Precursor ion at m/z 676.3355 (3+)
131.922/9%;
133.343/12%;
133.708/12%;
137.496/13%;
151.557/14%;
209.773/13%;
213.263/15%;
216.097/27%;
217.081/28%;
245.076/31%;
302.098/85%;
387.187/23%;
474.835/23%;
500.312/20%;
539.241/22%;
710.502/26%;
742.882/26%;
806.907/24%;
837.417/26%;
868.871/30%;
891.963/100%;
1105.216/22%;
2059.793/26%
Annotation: 742.882 (y(13)++); 806.907 (y(14)++ +Q); 891.963 (y(16)++ +GL); 245.076 (b(2) +DE); 302.098 (b(3) +G); 217.081 (a(2))
Sequences that fit:
1. DEGLQQGRDEGLQQGLQR	0.60
2. something else	0.40
Neutral mass: 2025.985 Da

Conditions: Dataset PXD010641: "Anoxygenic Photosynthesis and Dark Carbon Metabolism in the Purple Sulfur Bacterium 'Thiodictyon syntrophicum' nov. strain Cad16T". Source organism: Candidatus Thiodictyon syntrophicum str. Cad16. Cell pellets lysed in sodium deoxycholate, sonicated, digested with iST kit; nanoLC C18 column, Q Exactive DDA, label-free quantification with MaxQuant. Experimental condition: strain: Cad16T; genome: GCA_002813775.1; material: cells from in situ dialysis bag culture; medium: autotrophic Pfennig's medium II; setting: Lake Cadagno chemocline, in situ. Proteins were cut into peptides with trypsin. Note that the data were acquired on Q Exactive with HCD fragmentation.